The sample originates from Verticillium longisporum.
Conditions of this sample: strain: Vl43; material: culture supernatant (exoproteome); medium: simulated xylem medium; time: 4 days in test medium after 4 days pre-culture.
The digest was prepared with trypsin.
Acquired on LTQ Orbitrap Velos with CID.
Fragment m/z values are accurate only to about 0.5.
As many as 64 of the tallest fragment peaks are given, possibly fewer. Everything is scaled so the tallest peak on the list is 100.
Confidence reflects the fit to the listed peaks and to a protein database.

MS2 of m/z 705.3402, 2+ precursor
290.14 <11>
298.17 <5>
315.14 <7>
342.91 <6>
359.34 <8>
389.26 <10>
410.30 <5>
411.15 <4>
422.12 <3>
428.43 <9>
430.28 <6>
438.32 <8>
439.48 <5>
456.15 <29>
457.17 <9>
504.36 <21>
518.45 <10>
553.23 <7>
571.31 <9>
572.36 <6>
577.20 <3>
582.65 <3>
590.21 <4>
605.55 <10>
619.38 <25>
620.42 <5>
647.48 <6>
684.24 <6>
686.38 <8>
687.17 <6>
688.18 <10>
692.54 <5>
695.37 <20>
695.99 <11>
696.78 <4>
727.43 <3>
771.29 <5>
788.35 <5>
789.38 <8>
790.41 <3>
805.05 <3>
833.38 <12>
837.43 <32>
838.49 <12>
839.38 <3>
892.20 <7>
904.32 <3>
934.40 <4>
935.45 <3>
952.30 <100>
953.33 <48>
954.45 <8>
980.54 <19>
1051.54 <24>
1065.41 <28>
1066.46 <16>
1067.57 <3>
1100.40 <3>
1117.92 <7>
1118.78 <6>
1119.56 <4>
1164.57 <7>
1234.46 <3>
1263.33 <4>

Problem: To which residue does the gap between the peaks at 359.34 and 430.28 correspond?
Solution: A residue mass of 71.04, that of alanine (A), matches the observed gap of 70.94.

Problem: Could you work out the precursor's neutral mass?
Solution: Mass (neutral) 1408.666 Da, computed as (m/z − 1.00728) × 2.

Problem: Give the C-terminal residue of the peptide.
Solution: Lysine (K).

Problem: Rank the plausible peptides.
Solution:
#1 NMLAFDLSNQEK, near certain, 99%

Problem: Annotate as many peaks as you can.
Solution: 359.34 [b3], 430.28 [b4], 518.45 [y4], 577.20 [b5], 605.55 [y5], 692.54 [b6], 788.35 [b7-17], 833.38 [y7], 980.54 [y8], 1051.54 [y9], 1164.57 [y10]

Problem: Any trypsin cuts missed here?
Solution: Zero missed sites.

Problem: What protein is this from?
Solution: FAD-dependent oxidoreductase dbaF like protein (HYQ45_006853, A0A8I2ZQA1), residues 310 to 321; the same sequence is also encoded elsewhere (other genes: 1).

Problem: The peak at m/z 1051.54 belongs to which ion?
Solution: You are looking at y9 at m/z 1051.54, which corresponds to the last 9 residues (AFDLSNQEK), charge 1+.